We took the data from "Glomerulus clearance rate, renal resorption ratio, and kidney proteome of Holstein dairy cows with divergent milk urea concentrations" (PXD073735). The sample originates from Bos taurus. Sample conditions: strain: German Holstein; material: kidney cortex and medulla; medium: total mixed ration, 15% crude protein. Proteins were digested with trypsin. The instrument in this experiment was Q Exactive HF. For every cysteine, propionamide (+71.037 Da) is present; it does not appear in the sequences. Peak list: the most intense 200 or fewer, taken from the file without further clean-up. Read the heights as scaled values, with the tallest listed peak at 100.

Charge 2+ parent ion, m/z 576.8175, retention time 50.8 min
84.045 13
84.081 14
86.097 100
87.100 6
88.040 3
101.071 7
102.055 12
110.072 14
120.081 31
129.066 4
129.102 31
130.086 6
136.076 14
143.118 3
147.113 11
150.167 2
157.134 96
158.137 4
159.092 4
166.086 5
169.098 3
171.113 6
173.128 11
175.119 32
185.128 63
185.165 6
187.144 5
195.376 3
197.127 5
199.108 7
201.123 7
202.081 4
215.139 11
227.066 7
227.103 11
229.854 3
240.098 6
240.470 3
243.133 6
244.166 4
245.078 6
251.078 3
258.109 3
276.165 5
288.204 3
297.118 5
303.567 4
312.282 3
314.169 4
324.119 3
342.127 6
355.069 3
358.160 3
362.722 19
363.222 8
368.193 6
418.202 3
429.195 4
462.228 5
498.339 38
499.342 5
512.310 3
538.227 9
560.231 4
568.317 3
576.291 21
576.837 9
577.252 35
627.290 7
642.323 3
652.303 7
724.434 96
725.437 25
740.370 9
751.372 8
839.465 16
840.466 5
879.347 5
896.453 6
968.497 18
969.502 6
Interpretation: ALEDPEPLLR
ID confidence: firm
Modified residues: none | Molecular formula: C51H85N13O17 | Error: +1.6 ppm | Intensity explained: 62% | Bonds covered: 6 of 9 | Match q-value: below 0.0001 | Measured neutral mass: 1151.620 Da | Order not shown by the fragments: A1-L2, P5-E6, P7-L8
Identified fragments: 86.097 -> imm(L/I) | 724.434 -> y6 | 157.134 -> a2 | 185.128 -> b2 | 498.339 -> y4 | 175.119 -> y1 | 725.437 -> y6 13C | 362.722 -> y6++ | 968.497 -> y8 | 839.465 -> y7 | 84.045 -> imm(E-H2O) | 102.055 -> imm(E) | 227.103 -> internal PE | 215.139 -> internal LE-CO | 363.222 -> y6++ 13C | 199.108 -> internal PE-CO | 227.066 -> internal ED-H2O | 969.502 -> y8 13C | 243.133 -> internal LE | 342.127 -> internal EDP | 87.100 -> imm(L/I) 13C | 245.078 -> internal ED | 499.342 -> y4 13C | 840.466 -> y7 13C | 314.169 -> b3 | 429.195 -> b4 | 158.137 -> a2 13C | 324.119 -> internal EDP-H2O | 358.160 -> internal LED | 88.040 -> imm(D) | 288.204 -> y2